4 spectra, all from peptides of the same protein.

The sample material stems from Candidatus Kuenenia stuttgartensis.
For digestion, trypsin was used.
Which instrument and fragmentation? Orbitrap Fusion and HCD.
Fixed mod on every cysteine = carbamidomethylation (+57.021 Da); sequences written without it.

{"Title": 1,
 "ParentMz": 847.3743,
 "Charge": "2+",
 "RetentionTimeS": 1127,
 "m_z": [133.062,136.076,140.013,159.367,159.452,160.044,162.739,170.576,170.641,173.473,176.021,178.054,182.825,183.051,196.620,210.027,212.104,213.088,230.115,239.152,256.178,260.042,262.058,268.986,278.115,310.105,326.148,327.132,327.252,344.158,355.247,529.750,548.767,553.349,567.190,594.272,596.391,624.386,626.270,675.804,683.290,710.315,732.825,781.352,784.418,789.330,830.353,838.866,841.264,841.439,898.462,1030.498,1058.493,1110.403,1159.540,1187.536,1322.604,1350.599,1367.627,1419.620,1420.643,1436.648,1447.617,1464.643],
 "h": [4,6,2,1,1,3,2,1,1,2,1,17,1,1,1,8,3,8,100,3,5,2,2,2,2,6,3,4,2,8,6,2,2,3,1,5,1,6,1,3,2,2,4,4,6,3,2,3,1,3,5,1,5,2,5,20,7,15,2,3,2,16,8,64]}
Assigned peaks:
133.062	y1
136.076	Y immonium
212.104	y2-H2O
213.088	y2-NH3
230.115	y2
239.152	b2-NH3
256.178	b2
278.115	YN internal
326.148	y3-H2O
327.132	y3-NH3
327.252	a3
344.158	y3
355.247	b3
529.750	b10²⁺
553.349	b5
567.190	CEYN internal
594.272	b11²⁺
596.391	a6
624.386	b6
675.804	b12²⁺
732.825	b13²⁺
781.352	b14²⁺
784.418	b7
789.330	y14-NH3²⁺
838.866	parent-NH3²⁺
841.439	b8
898.462	b9
1030.498	a10
1058.493	b10
1159.540	a11
1187.536	b11
1322.604	a12
1350.599	b12
1436.648	a13
1447.617	b13-NH3
1464.643	b13
Call: VRVPTACGGCEYNPN
Certainty: 0.99

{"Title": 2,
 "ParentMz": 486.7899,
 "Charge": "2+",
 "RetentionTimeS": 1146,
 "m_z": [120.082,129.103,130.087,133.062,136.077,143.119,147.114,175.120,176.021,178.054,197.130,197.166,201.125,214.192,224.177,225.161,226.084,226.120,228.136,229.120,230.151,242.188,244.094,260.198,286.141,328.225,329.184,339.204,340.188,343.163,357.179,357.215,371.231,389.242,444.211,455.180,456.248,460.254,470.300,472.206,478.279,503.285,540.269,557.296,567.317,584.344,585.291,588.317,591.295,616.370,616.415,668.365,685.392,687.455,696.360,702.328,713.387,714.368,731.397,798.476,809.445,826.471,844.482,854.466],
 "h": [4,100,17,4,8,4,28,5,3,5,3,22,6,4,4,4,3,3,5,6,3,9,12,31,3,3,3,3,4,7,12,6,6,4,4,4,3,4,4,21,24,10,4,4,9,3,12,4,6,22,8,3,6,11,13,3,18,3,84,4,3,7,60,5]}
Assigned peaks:
129.103	y1-H2O
130.087	y1-NH3
147.114	y1
201.125	ID-CO internal
214.192	a2
224.177	b2-H2O
225.161	b2-NH3
226.084	NE-H2O internal
228.136	LN internal
229.120	ID internal
242.188	b2
244.094	NE internal
260.198	y2
339.204	b3-H2O
340.188	b3-NH3
343.163	DLN internal
357.179	LNE internal
357.215	b3
371.231	y3-H2O
389.242	y3
456.248	IDLN internal
470.300	b4
472.206	DLNE internal
478.279	parent-NH3²⁺
503.285	y4
567.317	b5-NH3
584.344	b5
616.370	y5
685.392	a6
696.360	b6-NH3
713.387	b6
714.368	y6-NH3
731.397	y6
798.476	a7
809.445	b7-NH3
826.471	b7
844.482	y7
Call: KIDLNELK
Certainty: 0.99

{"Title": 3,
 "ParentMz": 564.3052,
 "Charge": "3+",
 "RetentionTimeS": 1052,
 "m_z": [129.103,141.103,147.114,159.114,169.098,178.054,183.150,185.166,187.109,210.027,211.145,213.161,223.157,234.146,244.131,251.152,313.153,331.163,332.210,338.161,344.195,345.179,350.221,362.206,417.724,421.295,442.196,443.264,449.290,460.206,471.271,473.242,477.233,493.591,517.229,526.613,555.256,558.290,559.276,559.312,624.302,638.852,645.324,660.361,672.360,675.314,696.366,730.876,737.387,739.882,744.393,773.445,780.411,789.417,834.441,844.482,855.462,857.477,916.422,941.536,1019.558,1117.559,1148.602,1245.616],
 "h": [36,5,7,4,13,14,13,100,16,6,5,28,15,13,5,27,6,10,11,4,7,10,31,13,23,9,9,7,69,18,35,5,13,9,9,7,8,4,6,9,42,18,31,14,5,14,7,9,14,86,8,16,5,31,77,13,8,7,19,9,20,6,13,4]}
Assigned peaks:
129.103	y1-H2O
147.114	y1
159.114	VS-CO internal
169.098	VS-H2O internal
183.150	PI-CO internal
185.166	a2
187.109	VS internal
211.145	PI internal
213.161	b2
234.146	y2
244.131	DK internal
313.153	SDK-H2O internal
331.163	SDK internal
344.195	y3-H2O
345.179	y3-NH3
362.206	y3
417.724	y7²⁺
443.264	KEGK internal
460.206	y4-NH3
473.242	PIFD internal
477.233	y4
493.591	y13³⁺
526.613	y14³⁺
624.302	y5
638.852	y11²⁺
672.360	b6
696.366	y12²⁺
730.876	y13-H2O²⁺
737.387	y6
739.882	y13²⁺
780.411	y14-H2O²⁺
789.417	y14²⁺
834.441	y7
857.477	b8
1019.558	y9
1148.602	y10
Call: IVSDKEGKPIFDQSK
Certainty: 0.99

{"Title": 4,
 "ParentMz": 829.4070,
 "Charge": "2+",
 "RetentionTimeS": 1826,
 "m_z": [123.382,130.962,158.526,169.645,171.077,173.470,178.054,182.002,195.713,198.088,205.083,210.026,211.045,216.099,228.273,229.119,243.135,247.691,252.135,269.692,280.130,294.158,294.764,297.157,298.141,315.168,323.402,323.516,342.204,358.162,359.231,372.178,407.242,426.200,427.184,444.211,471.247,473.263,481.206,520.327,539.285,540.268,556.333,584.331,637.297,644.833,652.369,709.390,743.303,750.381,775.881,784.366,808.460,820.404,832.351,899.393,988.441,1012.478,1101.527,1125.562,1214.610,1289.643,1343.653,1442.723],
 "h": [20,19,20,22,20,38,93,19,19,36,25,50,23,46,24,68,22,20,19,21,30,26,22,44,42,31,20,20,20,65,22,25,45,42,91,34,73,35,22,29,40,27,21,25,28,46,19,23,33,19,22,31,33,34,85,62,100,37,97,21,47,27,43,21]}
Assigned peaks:
198.088	b2-H2O
205.083	y2
216.099	b2
229.119	VE internal
243.135	EI internal
294.158	GVH internal
297.157	b3-H2O
298.141	b3-NH3
315.168	b3
342.204	VEI internal
407.242	IGVH internal
426.200	b4-H2O
427.184	b4-NH3
444.211	b4
473.263	b9-H2O²⁺
481.206	HIDD internal
539.285	b5-H2O
540.268	b5-NH3
644.833	b12-H2O²⁺
652.369	b6-H2O
709.390	b7-H2O
775.881	b14-H2O²⁺
808.460	b8-H2O
820.404	parent-H2O²⁺
832.351	y7
988.441	y9
1101.527	y10
1214.610	y11
1289.643	b12-NH3
1343.653	y12
1442.723	y13
Call: QSVEIIGVHIDDFDA
Certainty: 0.99

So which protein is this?
Dissimilatory sulfite reductase (Desulfoviridin), alpha and beta subunits (asrC, Q1Q5M8, Kuenenia stuttgartiensis).

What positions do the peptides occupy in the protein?
KIDLNELK (9-16), QSVEIIGVHIDDFDA (67-81), VRVPTACGGCEYNPN (100-114), IVSDKEGKPIFDQSK (188-202).

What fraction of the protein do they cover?
They cover 53 of 296 residues (18%).